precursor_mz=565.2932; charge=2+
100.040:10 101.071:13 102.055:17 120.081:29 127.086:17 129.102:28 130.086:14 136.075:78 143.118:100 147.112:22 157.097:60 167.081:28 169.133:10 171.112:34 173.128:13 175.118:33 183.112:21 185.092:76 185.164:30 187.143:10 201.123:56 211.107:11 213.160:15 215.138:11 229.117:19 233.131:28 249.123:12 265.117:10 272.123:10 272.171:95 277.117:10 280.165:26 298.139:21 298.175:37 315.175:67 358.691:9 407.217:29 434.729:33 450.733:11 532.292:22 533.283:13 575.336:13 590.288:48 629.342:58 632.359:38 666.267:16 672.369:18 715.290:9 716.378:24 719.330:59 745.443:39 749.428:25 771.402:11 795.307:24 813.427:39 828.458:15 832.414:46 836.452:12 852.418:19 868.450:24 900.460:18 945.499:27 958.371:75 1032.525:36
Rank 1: PSLLEGEATGR
Estimated probability: 90%
Competing matches: -
Mass error: -5.0 ppm | Cleavages seen: 6 of 10 | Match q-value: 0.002 | Order taken from the database: G6-G10
Matched peaks:
102.055 → E immonium
157.097 → a2+
167.081 → b2-H2O+
175.118 → y1+
185.092 → b2+
280.165 → b3-H2O+
298.175 → b3+
315.175 → y3-H2O+
590.288 → y6+
719.330 → y7+
832.414 → y8+
945.499 → y9+
1032.525 → y10+
Further peaks fit a co-eluting peptide: EVSPSPPM(+15.99)LR/2 at m/z 564.79, with b2+ 229.117, y4+ 532.292, y5+ 629.342, y6+ 716.378, y7+ 813.427, y8+ 900.460

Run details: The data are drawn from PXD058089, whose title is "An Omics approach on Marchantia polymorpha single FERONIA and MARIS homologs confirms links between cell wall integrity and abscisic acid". This one is from Marchantia polymorpha. Sample conditions: run type: fraction series; material: thallus with rhizoids; pooled conditions: Tak-1, Tak-2, Mpfer-1, Mpmri-1; extract: strong cation exchange fractionation; fraction: SCX fraction 5. Digested with trypsin. Spectra from Q Exactive Plus, fragmentation method HCD.